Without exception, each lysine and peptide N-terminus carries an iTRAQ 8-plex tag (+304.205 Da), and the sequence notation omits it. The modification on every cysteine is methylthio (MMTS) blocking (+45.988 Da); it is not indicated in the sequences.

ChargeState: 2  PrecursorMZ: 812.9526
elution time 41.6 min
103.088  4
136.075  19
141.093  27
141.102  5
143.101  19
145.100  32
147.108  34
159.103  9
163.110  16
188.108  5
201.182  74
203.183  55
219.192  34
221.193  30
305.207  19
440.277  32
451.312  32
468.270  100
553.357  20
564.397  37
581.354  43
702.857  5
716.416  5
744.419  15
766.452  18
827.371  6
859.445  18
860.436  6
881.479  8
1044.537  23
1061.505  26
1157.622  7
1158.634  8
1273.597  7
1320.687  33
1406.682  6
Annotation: Imm-Y = 136.075, cleaved tag = 305.207, a(1) = 440.277, y(1) = 451.312, b(1) = 468.270, a(2) = 553.357, y(2) = 564.397, b(2) = 581.354, a(3) = 716.416, b(3) = 744.419, y(4) = 766.452, b(4) = 859.445, y(5) = 881.479, y(6) = 1044.537, b(6) = 1061.505, y(7) = 1157.622, y(7)+i = 1158.634
Proposed sequence: YIYDSDLK (firm)
Modified residues: only the fixed ones
Theoretical neutral mass: 1623.8969 Da
Mass error: -3.9 ppm
Explained intensity: 52%
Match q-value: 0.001
Precursor neutral mass: 1623.891 Da

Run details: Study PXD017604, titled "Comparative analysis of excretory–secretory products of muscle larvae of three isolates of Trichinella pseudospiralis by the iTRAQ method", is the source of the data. Sample organism: Trichinella pseudospiralis. The sample: material: excretory-secretory products of muscle larvae; time: muscle larva stage; isolates mixed: USA, Australia, Russia (2 channels each). Cleaved with trypsin. The measurements were made on Q Exactive.